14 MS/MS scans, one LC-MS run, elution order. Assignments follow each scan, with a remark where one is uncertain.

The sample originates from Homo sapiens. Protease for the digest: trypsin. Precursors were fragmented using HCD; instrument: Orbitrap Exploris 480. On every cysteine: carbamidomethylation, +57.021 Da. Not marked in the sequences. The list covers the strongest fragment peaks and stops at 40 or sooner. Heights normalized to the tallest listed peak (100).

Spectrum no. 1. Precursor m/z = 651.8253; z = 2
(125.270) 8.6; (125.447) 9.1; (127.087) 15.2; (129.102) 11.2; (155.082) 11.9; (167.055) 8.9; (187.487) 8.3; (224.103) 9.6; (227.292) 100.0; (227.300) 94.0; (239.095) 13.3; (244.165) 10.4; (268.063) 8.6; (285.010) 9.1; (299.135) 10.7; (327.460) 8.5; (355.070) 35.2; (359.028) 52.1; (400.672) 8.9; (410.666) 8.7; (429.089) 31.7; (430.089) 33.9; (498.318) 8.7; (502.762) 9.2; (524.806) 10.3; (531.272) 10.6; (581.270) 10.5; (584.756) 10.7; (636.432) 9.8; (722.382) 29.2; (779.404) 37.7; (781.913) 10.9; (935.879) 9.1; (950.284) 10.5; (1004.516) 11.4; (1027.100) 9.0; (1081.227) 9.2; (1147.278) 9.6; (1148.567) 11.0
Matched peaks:
127.087: a2
129.102: y1-H2O
155.082: b2
224.103: b3-H2O
244.165: y2
299.135: b4
502.762: y11++
531.272: y12++
581.270: b7
722.382: y8
779.404: y9
1004.516: y11
1148.567: y13
Call: GPSGPQGPGGPP[+15.9949]GPK (confidence 0.20); or GPSGPQGP[+15.9949]GGPPGPK (confidence 0.20)
Same sequence; the site is what is uncertain.
Observed mass: 1301.636 Da

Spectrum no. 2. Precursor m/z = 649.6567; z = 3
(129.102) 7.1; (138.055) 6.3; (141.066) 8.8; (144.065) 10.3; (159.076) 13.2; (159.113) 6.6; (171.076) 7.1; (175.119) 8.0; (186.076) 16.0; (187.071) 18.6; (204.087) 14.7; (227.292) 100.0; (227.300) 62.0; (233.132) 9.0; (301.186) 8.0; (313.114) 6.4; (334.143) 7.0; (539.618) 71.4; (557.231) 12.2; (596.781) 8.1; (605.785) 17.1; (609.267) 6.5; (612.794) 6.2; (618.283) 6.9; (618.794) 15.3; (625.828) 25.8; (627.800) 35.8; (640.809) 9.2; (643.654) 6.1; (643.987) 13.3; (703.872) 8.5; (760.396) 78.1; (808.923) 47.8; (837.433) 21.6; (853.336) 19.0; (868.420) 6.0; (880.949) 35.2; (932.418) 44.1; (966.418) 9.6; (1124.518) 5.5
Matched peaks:
129.102: y1-H2O
159.076: a2
187.071: b2
301.186: y3
313.114: b4-H2O
625.828: y13++
643.654: prec-H2O+++
643.987: prec-NH3+++
703.872: y15++
760.396: y16++
808.923: y17++
837.433: y18++
880.949: y19++
Call: GESGPP[+15.9949]GVP[+15.9949]GPRGEP[+15.9949]GAVGPK (confidence 0.35)
Observed mass: 1945.948 Da

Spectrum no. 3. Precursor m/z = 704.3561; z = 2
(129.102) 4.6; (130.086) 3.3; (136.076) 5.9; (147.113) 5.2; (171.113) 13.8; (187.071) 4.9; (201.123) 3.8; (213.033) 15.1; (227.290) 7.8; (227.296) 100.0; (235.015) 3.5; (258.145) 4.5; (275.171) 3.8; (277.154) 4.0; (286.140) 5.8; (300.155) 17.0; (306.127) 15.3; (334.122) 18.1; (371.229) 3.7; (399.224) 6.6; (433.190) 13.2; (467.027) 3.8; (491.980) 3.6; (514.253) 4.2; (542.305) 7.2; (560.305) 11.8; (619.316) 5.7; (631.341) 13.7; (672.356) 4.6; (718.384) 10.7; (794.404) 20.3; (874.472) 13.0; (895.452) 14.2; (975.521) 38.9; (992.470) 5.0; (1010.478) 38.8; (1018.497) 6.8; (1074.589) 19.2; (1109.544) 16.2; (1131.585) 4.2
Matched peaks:
129.102: y1-H2O
130.086: y1-NH3
136.076: imm. Y
147.113: y1
171.113: b2
258.145: y2-NH3
275.171: y2
286.140: internal-GEV
300.155: b3
371.229: y3-NH3
399.224: b4
560.305: y5
631.341: y6
794.404: y7
895.452: y8
992.470: y9-NH3
Call: LGEVNTYAGDLQK (confidence 0.90)
Modified residues: none
Monoisotopic mass: 1406.7042 Da
Backbone bonds with an ion: 9 of 12
Observed mass: 1406.698 Da
Order not fixed by the main ion series: L1-G2, G9-L11

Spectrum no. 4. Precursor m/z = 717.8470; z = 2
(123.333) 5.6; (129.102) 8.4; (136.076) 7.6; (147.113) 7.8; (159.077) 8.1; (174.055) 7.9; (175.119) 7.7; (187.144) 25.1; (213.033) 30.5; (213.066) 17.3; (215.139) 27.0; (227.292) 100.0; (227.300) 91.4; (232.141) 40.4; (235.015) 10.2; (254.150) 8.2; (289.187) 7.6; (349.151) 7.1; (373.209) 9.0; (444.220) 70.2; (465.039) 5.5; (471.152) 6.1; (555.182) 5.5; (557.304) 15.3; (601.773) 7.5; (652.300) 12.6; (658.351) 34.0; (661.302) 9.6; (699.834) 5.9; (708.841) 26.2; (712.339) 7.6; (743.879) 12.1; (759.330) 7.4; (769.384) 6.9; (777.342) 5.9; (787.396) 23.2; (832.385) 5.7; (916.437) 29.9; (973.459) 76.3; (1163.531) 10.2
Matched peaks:
159.077: internal-TG
175.119: y1
187.144: a2
215.139: b2
232.141: y2
254.150: b3-H2O
349.151: internal-TGW[+3.9949]
444.220: y4
557.304: y5
601.773: y11-H2O++
652.300: y12-H2O++
658.351: y6
661.302: y12++
708.841: prec-H2O++
759.330: b7-H2O
769.384: y7-H2O
777.342: b7
787.396: y7
916.437: y8
973.459: y9
1163.531: y10
Call: ITGW[+3.9949]GEETLPDGR (confidence 0.90)
Modified residues: oxidation to kynurenine on W4
Monoisotopic mass: 1433.6787 Da
Backbone bonds with an ion: 11 of 12
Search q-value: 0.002
Protein: Tubulointerstitial nephritis antigen-like (TINAGL1, Q9GZM7)
Observed mass: 1433.679 Da
Order not fixed by the main ion series: P10-D11

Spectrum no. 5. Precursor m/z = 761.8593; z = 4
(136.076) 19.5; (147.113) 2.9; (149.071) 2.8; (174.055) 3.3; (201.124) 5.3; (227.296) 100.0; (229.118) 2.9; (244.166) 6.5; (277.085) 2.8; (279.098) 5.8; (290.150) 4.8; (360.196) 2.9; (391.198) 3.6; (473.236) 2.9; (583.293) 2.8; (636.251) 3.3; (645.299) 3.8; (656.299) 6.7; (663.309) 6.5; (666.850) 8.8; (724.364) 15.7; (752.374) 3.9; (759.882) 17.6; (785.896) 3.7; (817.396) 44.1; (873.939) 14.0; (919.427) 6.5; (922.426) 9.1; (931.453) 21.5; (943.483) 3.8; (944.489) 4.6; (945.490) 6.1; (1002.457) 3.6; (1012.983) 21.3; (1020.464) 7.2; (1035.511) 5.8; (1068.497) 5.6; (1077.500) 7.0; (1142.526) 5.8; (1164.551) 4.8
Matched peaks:
136.076: imm. Y
147.113: y1
201.124: internal-VE-CO
229.118: internal-VE
244.166: y2
277.085: internal-EM[+15.9949]
279.098: internal-YD
290.150: b2
391.198: b3
645.299: b6-H2O
663.309: b6
666.850: y11++
724.364: y12++
759.882: y13++
817.396: y14++
873.939: y15++
931.453: y16++
1002.457: b9-H2O
1012.983: y17++
1020.464: b9
1068.497: y18-H2O++
1077.500: y18++
Call: VW[+3.9949]TSGQVEEYDLDADDINSRVEM[+15.9949]KPK (confidence 0.85)
Modified residues: oxidation to kynurenine on W2 and oxidation on M23
Monoisotopic mass: 3043.4081 Da
Backbone bonds with an ion: 13 of 25
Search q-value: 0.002
Protein: Aquaporin-1 (AQP1, P29972)
Observed mass: 3043.408 Da
Order not fixed by the main ion series: V1-W2, S4-Q6, V7-E8, D16-K24

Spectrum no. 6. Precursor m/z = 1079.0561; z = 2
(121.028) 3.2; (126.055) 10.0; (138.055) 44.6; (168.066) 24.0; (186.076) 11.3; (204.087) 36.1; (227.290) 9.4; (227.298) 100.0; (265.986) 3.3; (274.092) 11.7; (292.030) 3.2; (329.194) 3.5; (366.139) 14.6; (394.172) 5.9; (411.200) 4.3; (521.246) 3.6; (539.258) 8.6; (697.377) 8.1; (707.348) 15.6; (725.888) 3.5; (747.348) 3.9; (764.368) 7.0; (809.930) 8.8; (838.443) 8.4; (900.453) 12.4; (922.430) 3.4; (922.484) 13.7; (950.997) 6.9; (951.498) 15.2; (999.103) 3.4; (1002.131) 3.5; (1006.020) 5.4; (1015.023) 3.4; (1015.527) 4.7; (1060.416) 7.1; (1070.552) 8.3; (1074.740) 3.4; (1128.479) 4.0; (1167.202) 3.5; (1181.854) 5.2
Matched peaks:
329.194: y3
394.172: b5-NH3
411.200: b5
521.246: b7-H2O
539.258: b7
697.377: y14++
707.348: b9
725.888: y15++
747.348: b10-NH3
764.368: b10
809.930: y17++
838.443: y18++
900.453: y9
922.484: y20++
950.997: y21++
951.498: y21++ isotope
1006.020: y22-H2O++
1015.023: y22++
1015.527: y22++ isotope
1070.552: prec-NH3++
Call: GAQGPAGPAGPP[+15.9949]GLIGEQGISGPR (confidence 0.35)
Observed mass: 2156.098 Da

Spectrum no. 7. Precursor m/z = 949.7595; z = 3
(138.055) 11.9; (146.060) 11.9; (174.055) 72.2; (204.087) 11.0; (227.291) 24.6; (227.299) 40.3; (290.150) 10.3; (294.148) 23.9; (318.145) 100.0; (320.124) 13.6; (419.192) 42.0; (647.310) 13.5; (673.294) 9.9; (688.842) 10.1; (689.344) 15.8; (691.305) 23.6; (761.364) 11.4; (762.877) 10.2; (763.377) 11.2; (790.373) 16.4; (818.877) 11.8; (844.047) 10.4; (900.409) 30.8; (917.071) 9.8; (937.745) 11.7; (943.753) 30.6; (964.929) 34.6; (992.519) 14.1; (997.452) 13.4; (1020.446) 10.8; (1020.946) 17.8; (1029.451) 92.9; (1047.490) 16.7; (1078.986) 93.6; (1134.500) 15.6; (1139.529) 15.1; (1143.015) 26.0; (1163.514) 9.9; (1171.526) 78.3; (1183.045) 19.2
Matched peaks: no assignments
Call: none found
Observed mass: 2846.257 Da

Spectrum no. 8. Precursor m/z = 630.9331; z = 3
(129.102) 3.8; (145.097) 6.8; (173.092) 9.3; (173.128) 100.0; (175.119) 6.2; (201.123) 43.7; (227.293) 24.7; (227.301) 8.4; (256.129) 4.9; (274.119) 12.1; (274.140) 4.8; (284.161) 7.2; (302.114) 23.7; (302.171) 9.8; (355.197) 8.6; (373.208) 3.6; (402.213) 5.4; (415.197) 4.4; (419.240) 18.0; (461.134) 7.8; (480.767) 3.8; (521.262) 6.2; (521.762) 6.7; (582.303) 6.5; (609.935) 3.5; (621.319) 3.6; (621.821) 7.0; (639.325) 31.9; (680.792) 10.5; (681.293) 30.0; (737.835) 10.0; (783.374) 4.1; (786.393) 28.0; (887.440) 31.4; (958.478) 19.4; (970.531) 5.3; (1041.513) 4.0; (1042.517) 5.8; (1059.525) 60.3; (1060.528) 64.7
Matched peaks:
175.119: y1
256.129: b3-CH4SO
302.114: b3-H2O
970.531: y9
Call: M[+15.9949]TAFDADDPATDNALLR, carrying a calcium ion in place of two protons (+37.947 Da) at an undetermined site (confidence 0.35)
Observed mass: 1889.777 Da

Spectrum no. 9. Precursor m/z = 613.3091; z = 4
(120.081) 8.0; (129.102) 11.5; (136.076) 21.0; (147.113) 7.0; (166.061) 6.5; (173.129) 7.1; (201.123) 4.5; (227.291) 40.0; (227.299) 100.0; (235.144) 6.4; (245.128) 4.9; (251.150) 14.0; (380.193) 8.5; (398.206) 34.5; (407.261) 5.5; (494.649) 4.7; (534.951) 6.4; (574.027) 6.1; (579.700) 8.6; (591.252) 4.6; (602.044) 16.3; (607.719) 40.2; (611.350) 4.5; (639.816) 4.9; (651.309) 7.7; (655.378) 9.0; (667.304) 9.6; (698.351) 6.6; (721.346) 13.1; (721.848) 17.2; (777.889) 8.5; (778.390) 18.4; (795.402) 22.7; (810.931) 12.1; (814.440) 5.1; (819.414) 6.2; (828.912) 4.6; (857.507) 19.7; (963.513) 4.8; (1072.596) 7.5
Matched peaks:
120.081: imm. F
129.102: y1-H2O
136.076: imm. Y
147.113: y1
251.150: b2
380.193: b3
398.206: y6++
667.304: b6
698.351: y5
721.346: b12++
721.848: b12++ isotope
777.889: b13++
795.402: y6
810.931: y13++
819.414: b14-H2O++
Call: LHEATDYPW[+3.9949]RPALTPFEFQK (confidence 0.35)
Observed mass: 2449.207 Da

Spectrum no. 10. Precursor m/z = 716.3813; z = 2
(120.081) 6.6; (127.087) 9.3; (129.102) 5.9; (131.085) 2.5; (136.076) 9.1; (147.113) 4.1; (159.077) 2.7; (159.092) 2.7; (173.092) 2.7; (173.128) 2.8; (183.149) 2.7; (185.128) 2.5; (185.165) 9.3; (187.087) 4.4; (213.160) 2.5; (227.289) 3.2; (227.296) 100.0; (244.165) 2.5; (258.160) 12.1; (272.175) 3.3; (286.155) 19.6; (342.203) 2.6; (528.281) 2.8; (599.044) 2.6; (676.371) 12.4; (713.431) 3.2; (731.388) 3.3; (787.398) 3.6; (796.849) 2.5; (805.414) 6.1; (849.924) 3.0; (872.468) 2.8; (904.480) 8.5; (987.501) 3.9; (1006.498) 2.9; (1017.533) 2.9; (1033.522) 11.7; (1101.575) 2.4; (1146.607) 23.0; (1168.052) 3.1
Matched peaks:
129.102: y1-H2O
147.113: y1
159.092: imm. W
258.160: a2
286.155: b2
342.203: internal-LEV
528.281: b4
676.371: y6
787.398: y7-H2O
805.414: y7
904.480: y8
1033.522: y9
1146.607: y10
Call: VWLEVEP[+15.9949]VGM[+15.9949]LK (confidence 0.70)
Observed mass: 1430.748 Da

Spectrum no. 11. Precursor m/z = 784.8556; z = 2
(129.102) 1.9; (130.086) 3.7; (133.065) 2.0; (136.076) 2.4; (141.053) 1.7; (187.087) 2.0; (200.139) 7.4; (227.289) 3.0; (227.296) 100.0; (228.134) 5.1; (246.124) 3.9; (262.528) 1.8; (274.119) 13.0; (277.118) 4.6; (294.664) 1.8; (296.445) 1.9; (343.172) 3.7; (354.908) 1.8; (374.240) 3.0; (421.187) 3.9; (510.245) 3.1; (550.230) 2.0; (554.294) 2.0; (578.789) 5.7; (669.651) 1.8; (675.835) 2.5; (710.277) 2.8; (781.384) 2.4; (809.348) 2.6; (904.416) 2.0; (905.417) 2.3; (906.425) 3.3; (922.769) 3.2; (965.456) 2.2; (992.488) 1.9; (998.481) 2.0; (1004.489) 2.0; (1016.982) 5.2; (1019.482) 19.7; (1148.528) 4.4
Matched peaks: no assignments
Call: no peptide assigned
Observed mass: 1567.697 Da

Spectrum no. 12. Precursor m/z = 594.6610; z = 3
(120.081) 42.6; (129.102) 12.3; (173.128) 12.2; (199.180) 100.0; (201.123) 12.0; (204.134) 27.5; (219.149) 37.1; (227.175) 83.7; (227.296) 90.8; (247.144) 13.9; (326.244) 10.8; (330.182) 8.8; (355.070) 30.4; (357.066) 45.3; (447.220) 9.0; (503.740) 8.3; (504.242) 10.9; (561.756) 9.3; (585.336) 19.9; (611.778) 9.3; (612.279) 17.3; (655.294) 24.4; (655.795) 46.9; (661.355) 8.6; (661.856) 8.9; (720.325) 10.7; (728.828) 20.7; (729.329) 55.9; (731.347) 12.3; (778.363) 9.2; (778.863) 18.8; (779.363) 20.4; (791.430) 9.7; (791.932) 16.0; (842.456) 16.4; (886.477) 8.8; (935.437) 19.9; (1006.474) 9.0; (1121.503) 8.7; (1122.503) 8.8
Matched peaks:
120.081: imm. F
173.128: a2
201.123: b2
330.182: b3-H2O
585.336: y5
661.355: y11++
661.856: y11++ isotope
791.430: y13++
791.932: y13++ isotope
886.477: y7
Call: VTFLGLQHW[+15.9949]VPELAR (confidence 0.40)
Observed mass: 1780.961 Da

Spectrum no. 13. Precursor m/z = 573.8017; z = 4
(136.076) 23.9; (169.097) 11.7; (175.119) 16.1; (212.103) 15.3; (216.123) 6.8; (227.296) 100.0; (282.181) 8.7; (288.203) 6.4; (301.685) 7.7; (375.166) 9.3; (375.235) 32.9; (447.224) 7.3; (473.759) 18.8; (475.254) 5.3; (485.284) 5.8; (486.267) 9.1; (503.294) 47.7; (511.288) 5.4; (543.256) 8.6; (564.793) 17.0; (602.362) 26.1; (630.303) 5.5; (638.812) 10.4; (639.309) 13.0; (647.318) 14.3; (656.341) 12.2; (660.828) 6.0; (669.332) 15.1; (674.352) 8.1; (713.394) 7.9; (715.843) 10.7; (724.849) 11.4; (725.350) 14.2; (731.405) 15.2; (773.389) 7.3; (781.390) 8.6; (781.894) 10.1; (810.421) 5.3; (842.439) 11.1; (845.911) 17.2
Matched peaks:
136.076: imm. Y
169.097: b2-H2O
175.119: y1
212.103: internal-PN
282.181: b3-H2O
288.203: y2
301.685: y5++
375.166: internal-PNY
375.235: y3
485.284: y4-H2O
486.267: y4-NH3
503.294: y4
511.288: b5
543.256: internal-PNYPA
602.362: y5
656.341: b6-H2O
660.828: y12-NH3++
669.332: y12++
674.352: b6
713.394: y6-H2O
731.405: y6
842.439: b8
Call: VSLPNYPAIPSDATLEVQSLR + a sodium ion in place of a proton (+21.982 Da) (site open) (confidence 0.90)
Protein: Aggrecan core protein (ACAN, P16112)
Observed mass: 2291.178 Da

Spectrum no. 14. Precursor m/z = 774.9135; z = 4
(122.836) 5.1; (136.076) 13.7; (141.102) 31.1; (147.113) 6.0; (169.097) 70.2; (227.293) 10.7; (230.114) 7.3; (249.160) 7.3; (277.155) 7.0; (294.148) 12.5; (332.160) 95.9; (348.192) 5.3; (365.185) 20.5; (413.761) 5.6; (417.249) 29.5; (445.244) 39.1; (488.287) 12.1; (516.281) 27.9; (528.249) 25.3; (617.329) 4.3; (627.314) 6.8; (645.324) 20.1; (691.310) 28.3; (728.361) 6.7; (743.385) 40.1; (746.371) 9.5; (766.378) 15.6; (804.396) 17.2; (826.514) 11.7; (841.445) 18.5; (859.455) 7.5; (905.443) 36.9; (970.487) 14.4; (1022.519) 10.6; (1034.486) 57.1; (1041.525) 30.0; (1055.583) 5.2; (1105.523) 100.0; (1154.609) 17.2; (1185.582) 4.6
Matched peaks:
230.114: b2
413.761: y7++
826.514: y7
1055.583: y9
1185.582: b10-NH3
Call: TQILEW[+3.9949]AAERGPITSAAELNDPQSILLR (confidence 0.25)
Observed mass: 3095.625 Da